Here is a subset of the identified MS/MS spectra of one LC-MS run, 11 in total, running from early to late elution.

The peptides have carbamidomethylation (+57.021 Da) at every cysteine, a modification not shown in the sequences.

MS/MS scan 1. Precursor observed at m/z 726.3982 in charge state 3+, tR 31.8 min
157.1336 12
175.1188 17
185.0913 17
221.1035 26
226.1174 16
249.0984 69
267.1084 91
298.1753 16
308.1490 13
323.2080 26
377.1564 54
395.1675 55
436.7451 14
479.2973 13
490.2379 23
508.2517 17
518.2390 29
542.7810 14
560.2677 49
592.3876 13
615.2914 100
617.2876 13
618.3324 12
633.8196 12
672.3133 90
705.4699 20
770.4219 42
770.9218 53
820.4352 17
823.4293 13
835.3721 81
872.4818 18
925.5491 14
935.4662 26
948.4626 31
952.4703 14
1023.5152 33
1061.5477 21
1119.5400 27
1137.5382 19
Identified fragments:
mz,ion
518.24,y5
615.29,y6 +P
308.15,y6 2+
672.31,y7 +G
835.37,y8 +Y
948.46,y9 +L
1061.55,y10 +L
770.42,y15 2+
267.11,b2 +EH
395.17,b3 +Q
508.25,b4 +L
249.10,b2-H2O
377.16,b3-H2O
490.24,b4-H2O
618.33,b5-H2O
323.21,int. KPP
479.30,int. PPKGV
770.92,y15 2+ M+1
Top hit: EHQLKPPKGVLLYGPPGCGK selected as M+2 (confidence 99%)
Theoretical neutral mass: 2174.1670 Da
Residues whose order the peaks leave open: E1-H2, P6-V10, P16-K20

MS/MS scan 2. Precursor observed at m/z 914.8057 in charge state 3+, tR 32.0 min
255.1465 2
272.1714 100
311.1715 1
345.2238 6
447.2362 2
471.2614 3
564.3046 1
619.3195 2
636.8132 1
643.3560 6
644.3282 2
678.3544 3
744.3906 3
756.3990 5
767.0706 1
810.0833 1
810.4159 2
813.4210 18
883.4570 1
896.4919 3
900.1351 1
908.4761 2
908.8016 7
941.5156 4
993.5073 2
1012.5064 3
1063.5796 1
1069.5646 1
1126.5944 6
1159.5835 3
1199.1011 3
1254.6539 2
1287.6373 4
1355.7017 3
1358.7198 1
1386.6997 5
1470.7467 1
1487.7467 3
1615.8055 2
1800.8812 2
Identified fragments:
mz,ion
345.22,y3 +AVR
756.40,y7
813.42,y8 +G
941.52,y9 +K
471.26,y9 2+
1069.56,y10 +Q
1126.59,y11 +G
1254.65,y12 +Q
1355.70,y13 +T
678.35,y13 2+
810.08,y22 3+
883.46,b8
1012.51,b9 +E
1159.58,b10 +F
1287.64,b11 +Q
1386.70,b12 +V
1487.75,b13 +T
1615.81,b14 +Q
1800.88,b16 +GQ
993.51,b18 2+ +KG
1199.10,b22 2+
619.32,y12-NH3 2+
908.80,p-NH3 3+
810.42,y22 3+ M+1
Top hit: ALEEGQRVEFQVTQGQKGPQADAVR selected as M+1 (confidence 99%)
Theoretical neutral mass: 2740.3893 Da
Residues whose order the peaks leave open: A1-E3, E4-V8, P19-D22, A23-R25

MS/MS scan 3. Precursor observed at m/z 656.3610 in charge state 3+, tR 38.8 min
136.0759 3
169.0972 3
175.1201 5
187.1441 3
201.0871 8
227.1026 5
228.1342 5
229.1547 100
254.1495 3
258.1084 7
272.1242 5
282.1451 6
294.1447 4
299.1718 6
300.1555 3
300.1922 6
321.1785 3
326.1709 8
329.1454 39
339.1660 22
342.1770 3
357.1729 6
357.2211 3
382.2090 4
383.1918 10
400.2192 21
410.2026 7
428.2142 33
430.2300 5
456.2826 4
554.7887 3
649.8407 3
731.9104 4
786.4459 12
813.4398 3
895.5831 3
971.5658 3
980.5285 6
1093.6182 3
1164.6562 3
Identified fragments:
mz,ion
175.12,y1 +R
786.45,y8
980.53,y10 +GH
1093.62,y11 +L
1164.66,y12 +A
731.91,y16 2+
813.44,y17 2+ +Y
342.18,b3 +VNQ
136.08,immonium Y
Top hit: VNQYGGAIALGHPLASSGVR (confidence 85%)
Theoretical neutral mass: 1966.0385 Da
Residues whose order the peaks leave open: V1-Q3, G5-I8, G11-H12, P13-V19

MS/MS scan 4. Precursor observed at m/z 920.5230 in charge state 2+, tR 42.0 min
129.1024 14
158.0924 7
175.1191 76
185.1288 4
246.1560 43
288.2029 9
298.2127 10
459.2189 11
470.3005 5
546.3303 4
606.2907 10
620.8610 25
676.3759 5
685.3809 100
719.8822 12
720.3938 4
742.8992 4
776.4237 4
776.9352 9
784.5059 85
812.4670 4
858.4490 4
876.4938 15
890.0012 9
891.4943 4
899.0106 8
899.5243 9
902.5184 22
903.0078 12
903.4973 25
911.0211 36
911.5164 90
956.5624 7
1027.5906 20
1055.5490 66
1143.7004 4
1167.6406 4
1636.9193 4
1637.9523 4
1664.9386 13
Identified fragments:
mz,ion
175.12,y1 +R
288.20,y2 +L
784.51,y7
899.52,y8 +D
956.56,y9 +G
1027.59,y10 +A
620.86,y12 2+ +GR
685.38,y13 2+ +E
742.90,y14 2+ +D
470.30,b4
812.47,b7 +EGR
1055.55,b10 +AGD
719.88,b14 2+
776.42,b15 2+ +L
1664.94,b16 +L
158.09,y1-NH3
676.38,y13-H2O 2+
911.02,p-H2O 2+
911.52,p-NH3 2+
Top hit: KLLDEGRAGDNVGLLLR selected as M+1 (confidence 99%)
Theoretical neutral mass: 1838.0374 Da
Residues whose order the peaks leave open: K1-L3, G6-R7, N11-L14

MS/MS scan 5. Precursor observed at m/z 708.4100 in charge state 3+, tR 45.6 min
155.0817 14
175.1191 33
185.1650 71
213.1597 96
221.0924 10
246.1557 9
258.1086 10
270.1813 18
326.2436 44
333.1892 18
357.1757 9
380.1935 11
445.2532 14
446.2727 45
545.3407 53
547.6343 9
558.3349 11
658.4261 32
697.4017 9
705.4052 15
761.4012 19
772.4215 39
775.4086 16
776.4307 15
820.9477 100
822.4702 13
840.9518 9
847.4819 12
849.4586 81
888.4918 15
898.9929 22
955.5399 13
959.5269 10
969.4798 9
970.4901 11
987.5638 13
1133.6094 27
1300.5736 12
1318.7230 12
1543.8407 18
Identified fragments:
mz,ion
175.12,y1 +R
246.16,y2 +A
445.25,y4 +AQ
558.33,y5 +I
705.41,y6 +F
847.48,y8 +AA
1133.61,y11 +GTQ
1318.72,y13 +GK
1543.84,y16 +PGA
772.42,y16 2+
820.95,y17 2+ +P
849.46,y18 2+ +G
898.99,y19 2+ +V
955.54,y20 2+ +L
213.16,b2 +LV
326.24,b3 +L
840.95,y18-NH3 2+
658.43,b7-H2O
185.17,a2
155.08,int. GP
270.18,int. LVG
380.19,int. PPGAG
Top hit: LVLVGPPGAGKGTQAAFIAQAR selected as M+1 (confidence 99%)
Theoretical neutral mass: 2121.2059 Da
Residues whose order the peaks leave open: L1-V2, P7-A9, G10-K11, G12-Q14, A19-Q20

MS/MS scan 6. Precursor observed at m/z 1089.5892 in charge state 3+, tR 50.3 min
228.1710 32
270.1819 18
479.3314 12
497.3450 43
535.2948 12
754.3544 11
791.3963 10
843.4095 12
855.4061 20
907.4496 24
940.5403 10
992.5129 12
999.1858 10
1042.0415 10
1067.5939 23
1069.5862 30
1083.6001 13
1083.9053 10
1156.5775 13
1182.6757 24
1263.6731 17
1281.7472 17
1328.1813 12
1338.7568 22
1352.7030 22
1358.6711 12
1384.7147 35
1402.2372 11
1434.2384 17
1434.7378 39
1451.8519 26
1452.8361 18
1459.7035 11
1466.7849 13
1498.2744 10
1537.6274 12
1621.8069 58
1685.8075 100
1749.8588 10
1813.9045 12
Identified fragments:
mz,ion
754.35,y6
855.41,y7 +T
1156.58,y10 +TTV
1358.67,y12 +TT
1459.70,y13 +T
1685.81,y15 +PE
843.41,y15 2+
1813.90,y16 +K
907.45,y16 2+
992.51,y18 2+ +GI
1042.04,y19 2+ +V
1384.71,y25 2+
1434.24,y26 2+ +V
1498.27,y27 2+ +K
270.18,b3 +GIV
497.35,b5 +KV
940.54,b9
1069.59,b10 +E
535.29,b10 2+
1182.68,b11 +I
1281.75,b12 +V
1338.76,b13 +G
1451.85,b14 +I
1621.81,y15-CH4SO
1352.70,y25-CH4SO 2+
1402.24,y26-CH4SO 2+
479.33,b5-H2O
1067.59,p-CH4SO 3+
228.17,int. VK
1434.74,y26 2+ M+1
Top hit: GIVKVNETVEIVGIKPETTTTTVTGVEM[+15.9949]FR selected as M+2 (confidence 99%)
Theoretical neutral mass: 3263.7323 Da
Residues whose order the peaks leave open: G1-V3, N6-V9, P16-E17, T21-V23, G25-R30

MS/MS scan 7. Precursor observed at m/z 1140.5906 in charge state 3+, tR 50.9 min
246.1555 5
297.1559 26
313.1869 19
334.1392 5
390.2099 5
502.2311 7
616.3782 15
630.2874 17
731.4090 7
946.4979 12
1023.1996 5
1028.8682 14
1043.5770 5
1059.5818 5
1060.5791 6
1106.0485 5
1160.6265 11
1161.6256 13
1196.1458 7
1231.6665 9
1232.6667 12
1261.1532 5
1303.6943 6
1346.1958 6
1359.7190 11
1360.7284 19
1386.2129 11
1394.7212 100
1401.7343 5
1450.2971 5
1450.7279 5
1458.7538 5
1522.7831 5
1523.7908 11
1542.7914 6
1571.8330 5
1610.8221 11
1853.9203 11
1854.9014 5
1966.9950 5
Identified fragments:
mz,ion
390.21,y4
1043.58,y10
1401.73,y13 +TQE
1571.83,y15 +GL
1160.63,y22 2+
1196.15,y23 2+ +A
1346.20,y26 2+ +GNE
1394.72,y27 2+ +P
1458.75,y28 2+ +Q
1542.79,y30 2+ +PA
1028.87,y30 3+
334.14,b3 +FGE
502.23,b5 +PA
630.29,b6 +Q
1386.21,y27-NH3 2+
297.16,int. PAQ
313.19,int. LAQ
Top hit: FGEPAQPGNEAAGVRVEHGLTQEELAQLVGASR selected as M+2 (confidence 90%)
Theoretical neutral mass: 3416.7073 Da
Residues whose order the peaks leave open: F1-E3, P4-A5, G8-E10, A12-H18, G19-L20, T21-E23, E24-V29, G30-R33

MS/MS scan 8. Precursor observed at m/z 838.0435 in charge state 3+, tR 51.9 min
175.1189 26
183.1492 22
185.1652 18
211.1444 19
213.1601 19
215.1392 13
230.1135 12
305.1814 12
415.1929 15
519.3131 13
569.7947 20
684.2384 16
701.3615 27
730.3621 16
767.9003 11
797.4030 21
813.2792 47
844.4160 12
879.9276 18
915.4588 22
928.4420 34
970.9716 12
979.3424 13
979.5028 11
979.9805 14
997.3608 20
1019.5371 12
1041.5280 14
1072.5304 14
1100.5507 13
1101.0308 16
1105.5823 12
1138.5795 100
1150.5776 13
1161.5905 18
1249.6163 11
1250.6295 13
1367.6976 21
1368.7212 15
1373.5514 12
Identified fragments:
mz,ion
305.18,y3 +ASK
519.31,y5 +TI
797.40,y7 +YD
928.44,y8 +M
1041.53,y9 +L
1138.58,y10 +P
569.79,y10 2+
1367.70,y12 +TQ
684.24,b6
813.28,b7 +E
997.36,b9 +PS
1373.55,b12 +FTQ
1249.62,y11-NH3
183.15,int. PL-CO
211.14,int. PL
215.14,int. TI
230.11,int. TQ
1250.63,y11-NH3 M+1
Top hit: GHNEMDEPSFTQPLMYDTIASK selected as M+1 (confidence 90%)
Theoretical neutral mass: 2510.1094 Da
Residues whose order the peaks leave open: G1-D6, P8-S9, T11-Q12, Y16-D17, T18-I19, A20-K22

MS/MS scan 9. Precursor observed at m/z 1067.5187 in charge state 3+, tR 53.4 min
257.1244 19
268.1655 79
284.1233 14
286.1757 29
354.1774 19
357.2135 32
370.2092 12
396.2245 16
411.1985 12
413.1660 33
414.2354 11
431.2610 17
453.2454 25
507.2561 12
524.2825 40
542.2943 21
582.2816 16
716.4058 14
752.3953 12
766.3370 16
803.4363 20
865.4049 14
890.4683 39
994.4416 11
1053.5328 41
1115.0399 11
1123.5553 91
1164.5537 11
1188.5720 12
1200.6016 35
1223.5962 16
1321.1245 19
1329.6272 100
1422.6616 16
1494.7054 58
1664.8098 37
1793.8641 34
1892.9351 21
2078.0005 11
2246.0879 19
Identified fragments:
mz,ion
716.41,y7
803.44,y8 +S
890.47,y9 +S
1053.53,y10 +Y
1200.60,y11 +F
1494.71,y13 +YM
1664.81,y15 +GI
1793.86,y16 +E
1892.94,y17 +V
2078.00,y19 +GQ
2246.09,y21 +PA
1123.56,y21 2+
1223.60,y23 2+ +AE
1329.63,y25 2+ +PD
286.18,b3 +ATL
357.21,b4 +A
414.24,b5 +G
542.29,b6 +Q
1115.04,y21-NH3 2+
1321.12,y25-NH3 2+
268.17,b3-H2O
396.22,b5-H2O
524.28,b6-H2O
257.12,int. AGQ
284.12,int. PDA
354.18,int. AGQP
370.21,int. LAGQ
413.17,int. PDAE
453.25,int. PAGQV
Top hit: ATLAGQPDAEPAGQVEGIYMFYSSGTTGRPK selected as M+1 (confidence 99%)
Theoretical neutral mass: 3198.5292 Da
Residues whose order the peaks leave open: A1-L3, P7-D8, A9-E10, P11-A12, G13-Q14, G17-I18, Y19-M20, G25-K31

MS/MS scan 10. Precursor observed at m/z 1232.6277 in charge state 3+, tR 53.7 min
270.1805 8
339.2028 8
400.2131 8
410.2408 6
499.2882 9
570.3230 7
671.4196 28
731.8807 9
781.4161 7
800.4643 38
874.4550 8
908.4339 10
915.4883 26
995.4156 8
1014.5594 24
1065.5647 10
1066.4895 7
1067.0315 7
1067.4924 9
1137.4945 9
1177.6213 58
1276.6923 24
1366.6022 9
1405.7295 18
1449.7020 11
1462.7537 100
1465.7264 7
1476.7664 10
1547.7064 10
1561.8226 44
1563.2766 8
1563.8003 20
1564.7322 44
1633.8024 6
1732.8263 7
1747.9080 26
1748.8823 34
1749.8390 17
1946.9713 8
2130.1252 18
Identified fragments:
mz,ion
671.42,y6
800.46,y7 +E
915.49,y8 +D
1014.56,y9 +V
1177.62,y10 +Y
1276.69,y11 +V
1405.73,y12 +E
1462.75,y13 +G
731.88,y13 2+
1561.82,y14 +V
781.42,y14 2+
1747.91,y15 +W
874.46,y15 2+
2130.13,y19
1065.56,y19 2+
1633.80,y30 2+
270.18,b3 +VVA
499.29,b6 +SAA
570.32,b7 +A
1449.70,b15
1564.73,b16 +D
1732.83,b18 +PA
1946.97,b20 +TL
1067.03,b21 2+ +W
339.20,b4-H2O
410.24,b5-H2O
1547.71,b16-NH3
908.43,b19-H2O 2+
Top hit: VVASAAANAENNHSLDPATLWVGEVYVDEGPTLKR selected as M+2 (confidence 99%)
Theoretical neutral mass: 3692.8435 Da
Residues whose order the peaks leave open: V1-A3, S4-A5, N8-L15, P17-A18, T19-L20, G30-R35

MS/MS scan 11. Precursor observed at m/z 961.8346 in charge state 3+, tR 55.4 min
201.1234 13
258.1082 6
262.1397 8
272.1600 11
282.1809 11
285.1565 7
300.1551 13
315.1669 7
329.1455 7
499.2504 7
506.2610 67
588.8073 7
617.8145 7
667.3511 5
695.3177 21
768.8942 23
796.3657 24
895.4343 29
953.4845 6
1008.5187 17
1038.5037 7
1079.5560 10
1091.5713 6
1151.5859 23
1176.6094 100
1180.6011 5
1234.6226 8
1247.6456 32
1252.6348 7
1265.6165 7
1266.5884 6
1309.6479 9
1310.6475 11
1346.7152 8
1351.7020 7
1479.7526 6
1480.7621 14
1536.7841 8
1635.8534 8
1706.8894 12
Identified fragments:
mz,ion
695.32,y5
796.37,y6 +T
895.43,y7 +V
1008.52,y8 +I
1079.56,y9 +A
1176.61,y10 +P
588.81,y10 2+
1247.65,y11 +A
1346.72,y12 +V
201.12,b2 +TV
272.16,b3 +A
1038.50,b10
1151.59,b11 +I
1252.63,b12 +T
1351.70,b13 +V
1536.78,b15 +NA
768.89,b15 2+
1635.85,b16 +V
1706.89,b17 +A
1234.62,b12-H2O
617.81,b12-H2O 2+
667.35,b13-H2O 2+
282.18,int. PAI
285.16,int. VNA
300.16,int. AVE
315.17,int. TVN
Top hit: TVAVEWASHGITVNAVAPAIVTPMYER selected as M+1 (confidence 99%)
Theoretical neutral mass: 2881.4796 Da
Residues whose order the peaks leave open: T1-V2, V4-G10, N14-A15, P23-R27

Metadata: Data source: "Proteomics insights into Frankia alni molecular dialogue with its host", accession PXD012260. The analysed material came from Frankia alni ACN14a. Sample details: strain: ACN14a. The digest was prepared with trypsin. Measurements were performed with Q Exactive as the instrument.